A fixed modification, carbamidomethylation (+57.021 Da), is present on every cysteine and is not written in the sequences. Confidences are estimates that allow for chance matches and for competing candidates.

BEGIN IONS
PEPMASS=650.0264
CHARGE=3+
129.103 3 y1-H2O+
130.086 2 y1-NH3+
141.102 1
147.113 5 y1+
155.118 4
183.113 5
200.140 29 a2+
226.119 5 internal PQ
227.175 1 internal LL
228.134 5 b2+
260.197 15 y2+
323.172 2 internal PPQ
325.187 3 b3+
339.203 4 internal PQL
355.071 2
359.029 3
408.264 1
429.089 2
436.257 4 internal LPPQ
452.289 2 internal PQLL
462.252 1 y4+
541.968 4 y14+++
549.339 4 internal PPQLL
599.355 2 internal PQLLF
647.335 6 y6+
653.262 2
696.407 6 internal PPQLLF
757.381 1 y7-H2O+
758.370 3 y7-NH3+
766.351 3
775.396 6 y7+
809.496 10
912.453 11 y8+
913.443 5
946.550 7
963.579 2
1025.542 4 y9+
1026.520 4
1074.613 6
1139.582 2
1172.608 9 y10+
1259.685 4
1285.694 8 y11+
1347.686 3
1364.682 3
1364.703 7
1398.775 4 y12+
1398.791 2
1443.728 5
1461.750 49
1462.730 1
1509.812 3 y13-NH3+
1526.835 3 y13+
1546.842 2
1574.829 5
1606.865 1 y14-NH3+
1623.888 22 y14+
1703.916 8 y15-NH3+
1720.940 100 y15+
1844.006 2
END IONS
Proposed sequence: NLPPQLLFIHQGQSDIK
Chance of being right: 0.99
Modifications: none | Calculated mass: 1947.0578 Da | Measured neutral mass: 1947.057 Da | Order not fixed by the main ion series: N1-L2, G12-Q13, S14-D15

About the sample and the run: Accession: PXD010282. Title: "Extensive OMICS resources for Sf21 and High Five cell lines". The study's record names Spodoptera frugiperda and Trichoplusia ni. The sample: strain: High Five; material: cells; extract: tryptic peptides, high pH reversed-phase prefractionated; method: MaxQuant Andromeda peak list, HCD FTMS. Digestion protease: trypsin. Peaks come from MaxQuant's processed lists, in which most multiply charged fragments are given as 1+.